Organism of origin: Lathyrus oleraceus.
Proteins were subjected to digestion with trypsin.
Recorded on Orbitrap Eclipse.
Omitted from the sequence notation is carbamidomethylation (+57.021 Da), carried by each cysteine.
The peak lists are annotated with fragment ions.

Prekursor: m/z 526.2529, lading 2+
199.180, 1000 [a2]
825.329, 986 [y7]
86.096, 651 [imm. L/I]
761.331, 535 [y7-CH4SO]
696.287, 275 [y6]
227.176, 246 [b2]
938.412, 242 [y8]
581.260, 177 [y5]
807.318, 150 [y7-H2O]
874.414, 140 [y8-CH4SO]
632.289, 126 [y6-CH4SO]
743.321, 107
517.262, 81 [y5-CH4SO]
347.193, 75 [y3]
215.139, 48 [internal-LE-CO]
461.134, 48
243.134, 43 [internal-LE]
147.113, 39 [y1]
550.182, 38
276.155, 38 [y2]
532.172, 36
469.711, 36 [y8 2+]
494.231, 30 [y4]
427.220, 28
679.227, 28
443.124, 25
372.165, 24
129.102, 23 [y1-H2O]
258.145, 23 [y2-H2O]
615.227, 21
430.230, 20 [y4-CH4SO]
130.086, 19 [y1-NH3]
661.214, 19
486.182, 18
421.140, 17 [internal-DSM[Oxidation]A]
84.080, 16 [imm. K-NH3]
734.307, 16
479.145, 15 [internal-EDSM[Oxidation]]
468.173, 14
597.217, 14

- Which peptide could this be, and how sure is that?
  - LLEDSM[Oxidation]AEK (prob. 0.99)

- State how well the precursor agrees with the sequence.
  With a calculated m/z of 526.2524, the error comes to +0.9 ppm.

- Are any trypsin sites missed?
  Missed sites: 0.